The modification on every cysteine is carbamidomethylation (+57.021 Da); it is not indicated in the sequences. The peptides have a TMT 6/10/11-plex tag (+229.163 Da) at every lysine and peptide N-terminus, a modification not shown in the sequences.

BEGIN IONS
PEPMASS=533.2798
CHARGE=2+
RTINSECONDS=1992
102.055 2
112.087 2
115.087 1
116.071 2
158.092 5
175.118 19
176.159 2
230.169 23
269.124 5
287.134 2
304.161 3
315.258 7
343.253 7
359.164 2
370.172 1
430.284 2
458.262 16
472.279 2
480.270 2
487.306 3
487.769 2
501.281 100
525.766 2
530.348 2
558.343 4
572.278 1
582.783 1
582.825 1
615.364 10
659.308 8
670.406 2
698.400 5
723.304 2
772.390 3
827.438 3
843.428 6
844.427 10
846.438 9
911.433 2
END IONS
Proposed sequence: ISGAGM[+15.9949]ER, 0.99
Elemental formula: C40[13C]4H77N12[15N]O15S
Calculated monoisotopic mass: 1064.5487 Da
Error: -3.5 ppm
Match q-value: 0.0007
Species: Mus musculus
Measured neutral mass: 1064.545 Da
Order not shown by the fragments: none
Fragment ions: [(175.118, "y1+"), (304.161, "y2+"), (723.304, "y7+"), (343.253, "b1+"), (430.284, "b2+"), (487.306, "b3+"), (558.343, "b4+"), (615.364, "b5+"), (158.092, "y1-NH3+"), (287.134, "y2-NH3+"), (572.278, "y6-CH4SO+"), (659.308, "y7-CH4SO+"), (698.400, "b6-CH4SO+"), (827.438, "b7-CH4SO+"), (315.258, "a1+"), (530.348, "a4+"), (501.281, "p-CH4SO++"), (102.055, "immonium E"), (112.087, "immonium R-NH3"), (230.169, "intact tag")]

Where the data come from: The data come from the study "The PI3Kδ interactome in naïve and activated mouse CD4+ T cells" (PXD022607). Species of origin: Mus musculus. The sample: material: CD4+ T cell blasts; extract: streptavidin affinity purification; mixed: p110δ-AviTag vs control pull-down, unstimulated vs TCR-stimulated. Protease for the digest: trypsin. For these measurements the instrument was Q Exactive Plus and fragmentation was done by HCD.